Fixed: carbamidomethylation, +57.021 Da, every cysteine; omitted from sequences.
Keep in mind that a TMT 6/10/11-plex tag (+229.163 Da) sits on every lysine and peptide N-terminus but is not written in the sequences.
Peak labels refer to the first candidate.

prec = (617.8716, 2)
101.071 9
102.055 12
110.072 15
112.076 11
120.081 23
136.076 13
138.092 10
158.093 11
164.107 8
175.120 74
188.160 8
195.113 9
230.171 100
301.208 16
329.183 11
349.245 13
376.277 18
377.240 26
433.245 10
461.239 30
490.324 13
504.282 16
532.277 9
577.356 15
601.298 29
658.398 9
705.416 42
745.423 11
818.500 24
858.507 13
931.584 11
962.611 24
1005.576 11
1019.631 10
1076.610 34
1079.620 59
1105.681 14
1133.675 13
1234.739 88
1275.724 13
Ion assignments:
175.120,y1 +R
745.423,y6
858.507,y7 +L
377.240,b1 +F
490.324,b2 +L
577.356,b3 +S
705.416,b4 +Q
818.500,b5 +L
931.584,b6 +L
158.093,y1-NH3
349.245,a1
1234.739,precursor
329.183,internal-LSQ
101.071,immonium Q
102.055,immonium E
120.081,immonium F
230.171,tag ion
Best candidate: FLSQLLER
ID confidence: high, 99%
Modified residues: only the fixed ones; Matched intensity: 56%; Organism: Homo sapiens; Neutral mass: 1233.729 Da; Order taken from the database: none

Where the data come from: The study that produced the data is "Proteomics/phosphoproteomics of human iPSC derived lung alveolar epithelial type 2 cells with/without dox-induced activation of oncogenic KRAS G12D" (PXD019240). Sample origin: Homo sapiens. The sample: strain: iPSC line with NKX2-1 GFP and SFTPC tdTomato reporters; material: iPSC-derived alveolar epithelial type 2 cells; genotype: doxycycline-inducible KRAS G12D in AAVS1; extract: whole proteome; tmt mix: doxycycline vs vehicle. The peptides come from proteins digested with trypsin. Instrument: Q Exactive HF-X. The software merged each recognised isotope cluster into one peak at charge 1.